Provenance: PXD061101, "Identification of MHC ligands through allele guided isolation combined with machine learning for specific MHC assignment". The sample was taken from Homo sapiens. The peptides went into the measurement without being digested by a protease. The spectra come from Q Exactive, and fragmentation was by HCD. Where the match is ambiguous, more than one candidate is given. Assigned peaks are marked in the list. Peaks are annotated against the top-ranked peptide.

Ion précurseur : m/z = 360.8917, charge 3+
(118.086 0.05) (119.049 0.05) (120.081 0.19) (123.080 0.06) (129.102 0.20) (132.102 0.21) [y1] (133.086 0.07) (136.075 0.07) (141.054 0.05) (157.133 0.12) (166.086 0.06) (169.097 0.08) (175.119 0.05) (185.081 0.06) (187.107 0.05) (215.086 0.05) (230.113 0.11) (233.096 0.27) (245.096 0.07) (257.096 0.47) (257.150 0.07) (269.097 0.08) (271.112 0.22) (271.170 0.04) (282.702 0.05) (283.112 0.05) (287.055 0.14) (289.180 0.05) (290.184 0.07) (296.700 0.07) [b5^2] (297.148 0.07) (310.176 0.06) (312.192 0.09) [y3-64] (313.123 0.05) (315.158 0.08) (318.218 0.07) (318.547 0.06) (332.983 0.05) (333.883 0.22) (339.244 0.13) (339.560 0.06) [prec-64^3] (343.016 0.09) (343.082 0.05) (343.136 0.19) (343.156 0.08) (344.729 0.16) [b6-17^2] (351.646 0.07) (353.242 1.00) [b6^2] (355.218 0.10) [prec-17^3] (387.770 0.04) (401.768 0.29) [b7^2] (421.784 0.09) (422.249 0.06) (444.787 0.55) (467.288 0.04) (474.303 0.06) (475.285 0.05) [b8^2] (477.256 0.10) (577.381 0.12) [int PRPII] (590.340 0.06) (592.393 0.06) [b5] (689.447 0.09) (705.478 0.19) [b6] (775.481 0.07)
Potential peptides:
1. KPRPIIPM(+15.99)L, probability 98%
Molecular formula: C50H89N13O11S
Monoisotopic mass: 1079.6525 Da
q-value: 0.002
Stretches of unproven order: K1-I5